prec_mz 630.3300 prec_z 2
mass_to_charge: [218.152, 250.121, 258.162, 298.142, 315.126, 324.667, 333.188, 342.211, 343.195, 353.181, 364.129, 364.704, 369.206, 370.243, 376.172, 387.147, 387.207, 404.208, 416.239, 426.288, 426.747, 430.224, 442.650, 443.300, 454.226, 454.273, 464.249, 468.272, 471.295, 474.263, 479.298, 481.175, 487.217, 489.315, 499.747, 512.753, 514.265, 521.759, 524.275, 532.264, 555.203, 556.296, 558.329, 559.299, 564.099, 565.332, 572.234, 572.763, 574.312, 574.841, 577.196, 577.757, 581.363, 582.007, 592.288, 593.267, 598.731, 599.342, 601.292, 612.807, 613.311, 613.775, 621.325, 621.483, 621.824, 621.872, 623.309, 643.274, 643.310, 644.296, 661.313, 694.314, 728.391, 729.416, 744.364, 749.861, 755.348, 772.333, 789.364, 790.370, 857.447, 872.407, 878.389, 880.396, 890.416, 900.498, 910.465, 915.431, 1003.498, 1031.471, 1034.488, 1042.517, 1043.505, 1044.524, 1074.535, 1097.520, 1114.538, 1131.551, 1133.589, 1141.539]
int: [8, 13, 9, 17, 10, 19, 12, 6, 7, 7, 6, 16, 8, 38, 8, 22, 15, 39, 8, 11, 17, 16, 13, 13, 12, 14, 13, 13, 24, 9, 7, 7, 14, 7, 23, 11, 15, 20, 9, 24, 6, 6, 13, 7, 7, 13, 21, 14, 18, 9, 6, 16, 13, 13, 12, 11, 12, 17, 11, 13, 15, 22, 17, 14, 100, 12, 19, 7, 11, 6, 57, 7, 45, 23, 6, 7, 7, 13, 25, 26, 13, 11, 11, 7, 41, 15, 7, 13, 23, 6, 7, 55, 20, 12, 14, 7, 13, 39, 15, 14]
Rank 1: KGALTQEQADAK
Confidence: 99%
Other possibilities: none
Mods: none; Formula: C52H90N16O20; Calculated monoisotopic mass: 1258.6517 Da; Matched intensity: 46%; Backbone bonds with an ion: 10 of 11; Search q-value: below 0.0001; Protein match: Small ribosomal subunit protein bS16 (rpsP, A0A1G5BCA0); Position in protein: 91-102; Stretches of unproven order: A11-K12
Explained peaks:
| m/z | ion |
|---|---|
| 218.152 | y2 |
| 404.208 | y4 |
| 532.264 | y5 |
| 661.313 | y6 |
| 789.364 | y7 |
| 890.416 | y8 |
| 1003.498 | y9 |
| 1074.535 | y10 |
| 1131.551 | y11 |
| 370.243 | b4 |
| 471.295 | b5 |
| 599.342 | b6 |
| 728.391 | b7 |
| 364.704 | b7^2+ |
| 464.249 | b9^2+ |
| 1042.517 | b10 |
| 521.759 | b10^2+ |
| 514.265 | y5-18 |
| 643.310 | y6-18 |
| 644.296 | y6-17 |
| 772.333 | y7-17 |
| 872.407 | y8-18 |
| 1114.538 | y11-17 |
| 454.273 | b5-17 |
| 910.465 | b9-17 |
| 512.753 | b10-18^2+ |
| 621.325 | p-18^2+ |
| 621.824 | p-17^2+ |
| 315.126 | internal QAD |
| 343.195 | internal LTQ |

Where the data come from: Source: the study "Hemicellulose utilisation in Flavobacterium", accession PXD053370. The sample material stems from Flavobacterium sp. F52. Sample conditions: strain: DSM2064 (UW101); material: whole cells; medium: minimal A medium with xyloglucan. Digestion of the proteins employed trypsin. Source instrument: Orbitrap Fusion.